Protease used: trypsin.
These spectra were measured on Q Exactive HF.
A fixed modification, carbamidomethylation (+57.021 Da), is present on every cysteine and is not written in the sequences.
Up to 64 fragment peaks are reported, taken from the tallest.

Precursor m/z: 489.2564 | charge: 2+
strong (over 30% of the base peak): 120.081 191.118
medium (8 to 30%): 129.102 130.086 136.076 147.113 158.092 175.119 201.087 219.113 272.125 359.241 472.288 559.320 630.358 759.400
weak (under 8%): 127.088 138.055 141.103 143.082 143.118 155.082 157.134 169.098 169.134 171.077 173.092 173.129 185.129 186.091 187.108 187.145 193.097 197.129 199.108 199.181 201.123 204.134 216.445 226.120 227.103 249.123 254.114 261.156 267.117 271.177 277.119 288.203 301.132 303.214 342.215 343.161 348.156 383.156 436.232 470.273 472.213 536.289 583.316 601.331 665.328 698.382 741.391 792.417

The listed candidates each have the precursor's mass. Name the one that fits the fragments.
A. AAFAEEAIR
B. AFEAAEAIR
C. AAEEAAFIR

(B)

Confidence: 99%
Identified fragments: {"120.081": "imm(F)", "143.082": "int(AA)", "157.134": "int(AI-CO)", "158.092": "y1-NH3", "173.092": "int(EA-CO)", "175.119": "y1", "185.129": "int(AI)", "191.118": "a2", "201.087": "int(EA)", "219.113": "b2", "249.123": "int(FE-CO)", "254.114": "int(EAA-H2O)", "271.177": "y2-NH3", "272.125": "int(EAA)", "277.119": "int(FE)", "288.203": "y2", "342.215": "y3-NH3", "343.161": "int(AAEA)", "348.156": "b3", "359.241": "y3", "470.273": "y4-H2O", "559.320": "y5", "630.358": "y6", "741.391": "y7-H2O", "759.400": "y7"}